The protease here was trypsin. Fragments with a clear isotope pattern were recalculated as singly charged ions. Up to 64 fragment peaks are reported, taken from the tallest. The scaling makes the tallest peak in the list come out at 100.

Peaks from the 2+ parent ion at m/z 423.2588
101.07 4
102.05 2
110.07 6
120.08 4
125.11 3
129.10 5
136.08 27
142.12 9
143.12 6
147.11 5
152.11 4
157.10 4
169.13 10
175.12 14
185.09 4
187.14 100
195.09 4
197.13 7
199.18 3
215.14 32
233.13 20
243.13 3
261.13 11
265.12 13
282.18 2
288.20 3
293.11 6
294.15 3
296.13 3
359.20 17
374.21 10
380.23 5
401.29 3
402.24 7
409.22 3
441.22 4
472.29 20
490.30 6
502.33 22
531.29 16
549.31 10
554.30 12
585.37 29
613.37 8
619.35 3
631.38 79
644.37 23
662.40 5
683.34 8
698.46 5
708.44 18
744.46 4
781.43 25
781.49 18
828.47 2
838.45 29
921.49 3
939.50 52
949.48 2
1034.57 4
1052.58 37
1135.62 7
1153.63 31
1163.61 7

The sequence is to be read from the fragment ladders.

Neutral mass 844.503 Da (precursor m/z 423.2588, 2+).

y series (read from the C-terminus; start 19.018, water plus a proton):
y1 175.12: +156.10 = R
y2 288.20: +113.08 = L/I
y3 401.29: +113.09 = L/I
y4 502.33: +101.04 = T
y5 631.38: +129.05 = E
y6 744.46: +113.08 = L/I
Step from the final y ion to the whole peptide (MH+): 101.05 = T

matched_peptide = TLETIIR; calculated_mass = 844.502 Da. Note that the steps do not separate L from I.

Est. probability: 0.90
Labelled peaks: 175.12 = y1, 288.20 = y2, 401.29 = y3, 502.33 = y4, 631.38 = y5, 744.46 = y6, 215.14 = b2, 613.37 = y5-H2O, 197.13 = b2-H2O, 187.14 = a2, 102.05 = imm. E